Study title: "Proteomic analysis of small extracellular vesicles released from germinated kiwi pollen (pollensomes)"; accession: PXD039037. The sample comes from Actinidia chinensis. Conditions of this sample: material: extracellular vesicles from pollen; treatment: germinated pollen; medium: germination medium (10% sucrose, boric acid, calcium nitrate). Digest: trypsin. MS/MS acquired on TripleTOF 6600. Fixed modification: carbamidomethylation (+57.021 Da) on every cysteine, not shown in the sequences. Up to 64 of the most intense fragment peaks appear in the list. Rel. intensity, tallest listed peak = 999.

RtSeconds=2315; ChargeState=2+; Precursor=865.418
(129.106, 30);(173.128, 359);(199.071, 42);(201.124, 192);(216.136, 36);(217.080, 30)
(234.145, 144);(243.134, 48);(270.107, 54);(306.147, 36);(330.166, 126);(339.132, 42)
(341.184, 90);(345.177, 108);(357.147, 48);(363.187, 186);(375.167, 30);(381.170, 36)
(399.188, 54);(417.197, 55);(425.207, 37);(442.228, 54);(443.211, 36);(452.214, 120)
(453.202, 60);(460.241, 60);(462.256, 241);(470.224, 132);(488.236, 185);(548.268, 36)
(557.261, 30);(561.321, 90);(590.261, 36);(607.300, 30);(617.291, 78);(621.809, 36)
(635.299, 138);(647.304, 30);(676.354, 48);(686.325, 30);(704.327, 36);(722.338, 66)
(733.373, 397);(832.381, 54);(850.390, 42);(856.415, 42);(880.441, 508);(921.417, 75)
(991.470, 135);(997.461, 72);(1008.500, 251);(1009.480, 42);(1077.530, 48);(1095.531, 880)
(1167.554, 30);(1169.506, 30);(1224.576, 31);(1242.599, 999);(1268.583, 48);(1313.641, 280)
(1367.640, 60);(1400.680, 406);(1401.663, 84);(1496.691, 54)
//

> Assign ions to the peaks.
[(173.13, "a2"), (199.07, "internal-ES-H2O"), (201.12, "b2"), (216.14, "y2-H2O"), (217.08, "internal-ES"), (234.15, "y2"), (243.13, "internal-LE"), (306.15, "internal-SAF"), (330.17, "b3"), (345.18, "y3-H2O"), (363.19, "y3"), (399.19, "b4-H2O"), (417.20, "b4"), (443.21, "internal-DVVE"), (460.24, "a5"), (462.26, "y4"), (470.22, "b5-H2O"), (488.24, "b5"), (548.27, "y10++"), (561.32, "y5"), (617.29, "b6-H2O"), (621.81, "y11++"), (635.30, "b6"), (676.35, "y6"), (704.33, "b7-H2O"), (722.34, "b7"), (733.37, "y7"), (832.38, "b8-H2O"), (850.39, "b8"), (856.42, "p-H2O++"), (880.44, "y8"), (991.47, "y9-NH3"), (997.46, "b9"), (1008.50, "y9"), (1077.53, "y10-H2O"), (1095.53, "y10"), (1169.51, "b11"), (1224.58, "y11-H2O"), (1242.60, "y11"), (1268.58, "b12"), (1313.64, "y12"), (1367.64, "b13"), (1400.68, "y13"), (1496.69, "b14")]

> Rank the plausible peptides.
{"SLESAFSQFGDVVESK": "firm"}

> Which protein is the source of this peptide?
Glycine-rich RNA-binding protein (CEY00_Acc07327, A0A2R6RBU7), residues 21 to 36.

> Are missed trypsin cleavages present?
Count: 0.

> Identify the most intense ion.
m/z 1242.599 is due to y11, that is, the last 11 residues (FSQFGDVVESK), charge 1+.